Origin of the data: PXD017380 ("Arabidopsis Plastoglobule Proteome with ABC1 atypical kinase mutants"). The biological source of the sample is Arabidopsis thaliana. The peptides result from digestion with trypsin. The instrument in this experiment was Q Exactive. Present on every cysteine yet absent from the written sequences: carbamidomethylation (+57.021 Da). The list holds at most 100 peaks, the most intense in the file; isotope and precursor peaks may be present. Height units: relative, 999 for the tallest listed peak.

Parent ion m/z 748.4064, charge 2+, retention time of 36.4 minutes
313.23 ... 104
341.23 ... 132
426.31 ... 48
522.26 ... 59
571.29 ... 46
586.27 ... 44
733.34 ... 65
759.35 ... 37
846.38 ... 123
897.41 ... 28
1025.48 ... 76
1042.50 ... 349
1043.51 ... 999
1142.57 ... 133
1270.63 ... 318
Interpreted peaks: 571.29: y(4), 586.27: internal-PVSGMN, 759.35: y(6), 846.38: y(7), 1025.48: y(9)-NH3, 1042.50: y(9)
Potential peptides: {"IIGAVPVSGMNFYK": 0.90}
Monoisotopic mass: 1494.7905 Da
Error: +5.2 ppm
Explained intensity: 26%
Backbone bonds with an ion: 4 of 13
Precursor neutral mass: 1494.798 Da